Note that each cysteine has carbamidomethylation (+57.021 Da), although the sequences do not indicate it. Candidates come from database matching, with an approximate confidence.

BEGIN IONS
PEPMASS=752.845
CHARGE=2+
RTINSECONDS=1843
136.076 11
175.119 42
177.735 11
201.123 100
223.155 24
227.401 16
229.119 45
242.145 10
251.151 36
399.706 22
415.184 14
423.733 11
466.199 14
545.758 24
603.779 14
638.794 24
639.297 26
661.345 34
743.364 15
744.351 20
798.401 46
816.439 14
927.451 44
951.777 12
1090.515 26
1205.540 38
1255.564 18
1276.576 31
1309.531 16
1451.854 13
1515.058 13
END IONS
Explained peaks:
ion	m/z
y_1 +R	175.119
y_5	661.345
y_6 +H	798.401
y_6^2	399.706
y_7 +E	927.451
y_8 +Y	1090.515
y_8^2	545.758
y_9 +D	1205.540
y_10 +A	1276.576
y_10^2	638.794
b_2 +DI	229.119
b_4 +AD	415.184
a_2	201.123
imm. Y	136.076
y_10^2 13C	639.297
Possible sequences:
  DIADYEHNQLMR (very strong, 99%)
Modifications: none; Chemical formula: C63H97N19O22S; Calculated mass: 1503.6776 Da; Share of listed intensity explained: 67%; Protein match: Phosphoenolpyruvate carboxylase (ppc, Q8X743); Organism: Escherichia coli; Precursor neutral mass: 1503.675 Da

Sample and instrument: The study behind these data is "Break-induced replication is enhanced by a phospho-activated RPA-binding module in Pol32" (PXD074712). The study's record names Escherichia coli and Saccharomyces cerevisiae. Sample conditions: material: recombinant Trx-Pol32 RBM (aa 248-264) fusion protein expressed in E. coli; treatment: in vitro kinase reaction with TAP-tagged Cdc5. The proteins had been digested by trypsin. The spectra come from Orbitrap Exploris 480, and fragmentation was by HCD.